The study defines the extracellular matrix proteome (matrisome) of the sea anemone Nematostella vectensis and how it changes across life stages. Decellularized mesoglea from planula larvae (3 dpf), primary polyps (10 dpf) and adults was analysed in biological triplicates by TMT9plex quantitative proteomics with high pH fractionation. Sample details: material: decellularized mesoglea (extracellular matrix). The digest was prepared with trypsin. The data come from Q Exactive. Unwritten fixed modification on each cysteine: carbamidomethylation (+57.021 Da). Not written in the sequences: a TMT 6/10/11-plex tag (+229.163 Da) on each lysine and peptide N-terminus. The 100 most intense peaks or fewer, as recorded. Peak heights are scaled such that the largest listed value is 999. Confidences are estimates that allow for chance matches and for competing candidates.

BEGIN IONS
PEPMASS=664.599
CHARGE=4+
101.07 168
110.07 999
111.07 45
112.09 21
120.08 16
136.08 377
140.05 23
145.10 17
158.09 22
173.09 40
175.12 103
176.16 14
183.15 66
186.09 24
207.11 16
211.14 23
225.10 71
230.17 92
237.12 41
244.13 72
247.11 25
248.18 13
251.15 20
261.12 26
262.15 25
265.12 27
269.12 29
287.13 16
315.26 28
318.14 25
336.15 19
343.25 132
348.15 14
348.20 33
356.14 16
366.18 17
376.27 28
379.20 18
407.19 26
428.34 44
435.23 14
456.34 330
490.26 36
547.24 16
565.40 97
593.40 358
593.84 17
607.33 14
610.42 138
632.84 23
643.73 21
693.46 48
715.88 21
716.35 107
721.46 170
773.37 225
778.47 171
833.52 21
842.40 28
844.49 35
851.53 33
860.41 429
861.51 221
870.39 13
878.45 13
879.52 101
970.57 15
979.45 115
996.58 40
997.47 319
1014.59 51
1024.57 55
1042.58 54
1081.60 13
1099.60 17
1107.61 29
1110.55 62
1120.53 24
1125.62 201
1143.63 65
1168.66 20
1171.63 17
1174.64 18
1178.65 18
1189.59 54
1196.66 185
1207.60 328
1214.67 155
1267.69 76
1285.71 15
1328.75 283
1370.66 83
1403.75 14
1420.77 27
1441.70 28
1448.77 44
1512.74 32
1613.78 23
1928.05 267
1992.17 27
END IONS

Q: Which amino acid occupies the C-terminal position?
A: Residue: arginine (R).

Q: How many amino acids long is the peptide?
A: 22 amino acid residues.

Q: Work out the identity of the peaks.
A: 101.07 imm Q, 110.07 imm H, 111.07 imm H+i, 112.09 imm R-NH3, 136.08 imm Y, 145.10 int(TA-CO), 158.09 y1-NH3, 173.09 int(TA), 175.12 y1, 183.15 int(PL-CO), 186.09 int(QG), 211.14 int(PL), 225.10 int(HS), 230.17 tag ion, 237.12 y4-NH3^2, 244.13 int(TAA), 247.11 int(TY-H2O), 251.15 int(IH), 261.12 int(YP), 262.15 y2, 265.12 int(TY), 269.12 int(QGT-H2O), 287.13 int(QGT), 315.26 a1, 318.14 int(YTA-H2O), 336.15 int(YTA), 343.25 b1, 348.20 int(PLH), 356.14 int(PEE), 407.19 int(YTAA), 428.34 a2, 435.23 int(PLHS), 456.34 b2, 490.26 y4, 565.40 a3, 593.40 b3, 693.46 a4, 715.88 b11-H2O^2, 716.35 y6, 721.46 b4, 773.37 y7, 778.47 b5, 842.40 y8-H2O, 851.53 a6, 860.41 y8, 861.51 b6-H2O, 879.52 b6, 979.45 y9-H2O, 997.47 y9, 1014.59 a7, 1024.57 b7-H2O, 1042.58 b7, 1110.55 y10, 1125.62 b8-H2O, 1143.63 b8, 1189.59 y11-H2O, 1196.66 b9-H2O, 1207.60 y11, 1214.67 b9, 1267.69 b10-H2O, 1285.71 b10, 1370.66 y12, 1420.77 a11, 1441.70 y13, 1448.77 b11, 1512.74 y14, 1613.78 y15

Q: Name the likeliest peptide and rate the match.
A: LIHQGTYTAAYPLHSGPEEVSR [99%]

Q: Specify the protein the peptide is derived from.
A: Anoctamin (NEMVEDRAFT_v1g30680, A7RKU9), residues 176 to 197.

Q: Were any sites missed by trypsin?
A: Missed cleavages: none.

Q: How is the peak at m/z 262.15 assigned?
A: The signal at m/z 262.15 is annotated y2: the last 2 residues (SR), charge 1+.